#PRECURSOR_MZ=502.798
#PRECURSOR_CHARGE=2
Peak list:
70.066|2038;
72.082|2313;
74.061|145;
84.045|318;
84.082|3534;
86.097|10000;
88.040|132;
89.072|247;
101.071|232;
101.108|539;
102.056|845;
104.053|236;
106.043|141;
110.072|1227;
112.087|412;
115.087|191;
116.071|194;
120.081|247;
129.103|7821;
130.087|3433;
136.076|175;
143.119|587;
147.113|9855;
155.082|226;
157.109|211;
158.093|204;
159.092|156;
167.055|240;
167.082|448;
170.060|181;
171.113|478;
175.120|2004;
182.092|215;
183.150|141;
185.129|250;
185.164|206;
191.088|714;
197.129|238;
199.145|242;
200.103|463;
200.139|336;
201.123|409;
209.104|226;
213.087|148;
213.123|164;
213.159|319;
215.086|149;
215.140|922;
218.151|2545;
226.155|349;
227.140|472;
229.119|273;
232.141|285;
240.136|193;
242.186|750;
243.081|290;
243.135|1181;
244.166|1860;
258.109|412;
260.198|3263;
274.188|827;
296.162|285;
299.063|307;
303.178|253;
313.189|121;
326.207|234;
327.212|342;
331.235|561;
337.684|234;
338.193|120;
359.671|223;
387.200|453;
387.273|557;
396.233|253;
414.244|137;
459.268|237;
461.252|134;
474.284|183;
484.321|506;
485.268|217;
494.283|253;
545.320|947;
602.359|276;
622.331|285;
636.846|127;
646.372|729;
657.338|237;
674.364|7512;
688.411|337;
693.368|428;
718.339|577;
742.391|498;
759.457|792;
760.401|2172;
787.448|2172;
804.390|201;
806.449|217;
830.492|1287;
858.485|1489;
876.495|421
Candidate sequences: {"RVAFAEIAK": 0.99}
Intensity explained: 67%; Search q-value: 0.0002; Source protein: Ribosome maturation factor RimP (rimP, A0ABY3YY23); Protein positions: 140-148; Species: Streptomyces rimosus; Observed mass: 1003.581 Da
Annotation: Imm-L/I (86.10), y(1) (147.11), y(1)-H2O (129.10), b(6) (674.36), Imm-K-NH3 (84.08), y(1)-NH3 (130.09), y(2) (218.15), Imm-V (72.08), b(7) (787.45), b(8) (858.49), a(8) (830.49), internal-EI (243.14), b(5) (545.32), internal-EI-CO (215.14), Imm-E (102.06), a(7) (759.46), a(6) (646.37), internal-VA-CO (143.12), y(3) (331.24), Imm-K (101.11), internal-VA (171.11), Imm-R-NH3 (112.09), y(2)-NH3 (201.12), b(3) (327.21), y(2)-H2O (200.14), Imm-E-H2O (84.05), precursor-NH3++ (494.28), internal-IA (185.13), Imm-F (120.08), b(6)-NH3 (657.34), b(6)++ (337.68), b(4) (474.28)

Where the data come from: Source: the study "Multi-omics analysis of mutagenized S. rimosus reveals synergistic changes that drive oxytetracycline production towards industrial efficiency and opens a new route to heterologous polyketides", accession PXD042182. Derived from Streptomyces rimosus subsp. rimosus. Sample details: material: cells. Cleaved with trypsin. The experiment used Q Exactive HF as its mass spectrometer. The software merged each recognised isotope cluster into one peak at charge 1.